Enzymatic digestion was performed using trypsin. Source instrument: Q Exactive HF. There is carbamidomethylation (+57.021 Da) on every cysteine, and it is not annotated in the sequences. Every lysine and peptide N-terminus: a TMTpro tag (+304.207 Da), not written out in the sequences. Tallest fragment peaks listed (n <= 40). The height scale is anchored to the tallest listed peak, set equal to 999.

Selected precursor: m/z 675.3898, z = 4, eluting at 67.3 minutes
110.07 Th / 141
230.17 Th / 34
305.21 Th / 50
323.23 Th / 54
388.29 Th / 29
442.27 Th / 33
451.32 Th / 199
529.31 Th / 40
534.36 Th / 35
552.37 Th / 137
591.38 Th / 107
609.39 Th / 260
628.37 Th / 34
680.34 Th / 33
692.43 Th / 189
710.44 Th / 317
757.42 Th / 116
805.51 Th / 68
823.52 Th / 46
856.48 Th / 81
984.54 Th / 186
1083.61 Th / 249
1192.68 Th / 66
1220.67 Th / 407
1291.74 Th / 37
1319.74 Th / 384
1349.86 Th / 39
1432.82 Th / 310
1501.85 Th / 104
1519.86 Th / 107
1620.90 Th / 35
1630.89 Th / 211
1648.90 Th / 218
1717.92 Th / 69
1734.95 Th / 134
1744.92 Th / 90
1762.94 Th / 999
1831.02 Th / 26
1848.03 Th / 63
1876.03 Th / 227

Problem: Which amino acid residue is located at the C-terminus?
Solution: It is lysine (K).

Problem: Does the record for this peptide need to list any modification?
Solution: No modifications to list.

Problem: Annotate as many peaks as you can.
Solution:
110.07 immonium H
305.21 tag ion
442.27 b1
451.32 y1
529.31 b2
534.36 y2-H2O
552.37 y2
591.38 y3-H2O
609.39 y3
628.37 b3
692.43 y4-H2O
710.44 y4
757.42 b4
805.51 y5-H2O
823.52 y5
856.48 b5
984.54 b6
1083.61 b7
1192.68 a8
1220.67 b8
1291.74 a9
1319.74 b9
1432.82 b10
1501.85 b11-H2O
1519.86 b11
1620.90 a12
1630.89 b12-H2O
1648.90 b12
1734.95 a13
1744.92 b13-H2O
1762.94 b13
1848.03 a14
1876.03 b14

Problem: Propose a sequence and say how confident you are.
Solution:
1) HSVEVQVHVLSENILTGTK, 99%

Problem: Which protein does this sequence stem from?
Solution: Cytosolic acyl coenzyme A thioester hydrolase (Acot7, Q64559), residues 135 to 153.

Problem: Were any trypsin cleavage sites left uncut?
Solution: It has none.

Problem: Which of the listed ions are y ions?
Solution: y1, y2, y3, y4 and y5.

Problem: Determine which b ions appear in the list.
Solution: b1, b2, b3, b4, b5, b6, b7, b8, b9, b10, b11, b12, b13 and b14.